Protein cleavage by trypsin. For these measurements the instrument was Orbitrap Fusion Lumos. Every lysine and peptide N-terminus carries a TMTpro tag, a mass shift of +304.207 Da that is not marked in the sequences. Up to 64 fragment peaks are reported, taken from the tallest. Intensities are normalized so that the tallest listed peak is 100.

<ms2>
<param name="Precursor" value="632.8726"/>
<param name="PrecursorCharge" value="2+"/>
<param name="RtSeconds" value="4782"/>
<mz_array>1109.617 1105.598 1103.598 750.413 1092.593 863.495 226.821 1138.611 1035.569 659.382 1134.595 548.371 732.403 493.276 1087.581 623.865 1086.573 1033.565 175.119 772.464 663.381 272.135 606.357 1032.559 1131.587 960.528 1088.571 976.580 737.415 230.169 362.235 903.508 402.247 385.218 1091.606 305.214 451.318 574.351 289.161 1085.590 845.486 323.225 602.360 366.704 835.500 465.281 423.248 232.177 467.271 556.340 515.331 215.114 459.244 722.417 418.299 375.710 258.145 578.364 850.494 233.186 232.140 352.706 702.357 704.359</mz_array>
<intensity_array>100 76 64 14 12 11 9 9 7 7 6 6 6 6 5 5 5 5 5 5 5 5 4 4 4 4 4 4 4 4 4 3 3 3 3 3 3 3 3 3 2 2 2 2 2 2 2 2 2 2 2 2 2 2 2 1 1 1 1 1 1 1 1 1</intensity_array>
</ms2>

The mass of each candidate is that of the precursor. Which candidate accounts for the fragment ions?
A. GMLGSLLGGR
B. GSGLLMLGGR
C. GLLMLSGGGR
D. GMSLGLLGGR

GMLGSLLGGR, candidate A. The matched b and y ions number 16 for A, 8 for B, 6 for C and 12 for D.

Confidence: 99%
Fragment assignments: 175.119 y1; 215.114 y2-NH3; 232.140 y2; 258.145 internal-LGS; 272.135 y3-NH3; 289.161 y3; 305.214 tag ion; 362.235 b1; 385.218 y4-NH3; 402.247 y4; 465.281 a2; 493.276 b2; 515.331 y5; 578.364 a3; 602.360 y6; 606.357 b3; 623.865 precursor-H2O(2+); 659.382 y7; 663.381 b4; 722.417 a5; 732.403 b5-H2O; 750.413 b5; 772.464 y8; 835.500 a6; 845.486 b6-H2O; 863.495 b6; 903.508 y9; 976.580 b7